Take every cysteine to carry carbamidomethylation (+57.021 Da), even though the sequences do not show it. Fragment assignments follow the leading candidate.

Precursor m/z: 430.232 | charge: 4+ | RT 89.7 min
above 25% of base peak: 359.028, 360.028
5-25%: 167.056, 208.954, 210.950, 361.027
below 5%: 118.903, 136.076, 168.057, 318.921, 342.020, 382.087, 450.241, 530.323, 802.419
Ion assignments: y5+ at 530.323, b7+ at 802.419, b8++ +P at 450.241
Top hit: TEAHLHIPMASGNVIK (0.60) or another sequence or form (0.40)
Observed mass: 1716.899 Da

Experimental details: organism=Caenorhabditis elegans. Conditions of this sample: material: whole animals, neuronal proteins labelled by TurboID; genotype: pkc-1(nj3) loss of function; pan-neuronal TurboID; time: young adult; extract: streptavidin-enriched proteins, total peptides. Protein digestion was performed with trypsin. Spectra were acquired by HCD fragmentation; the instrument was Q Exactive HF.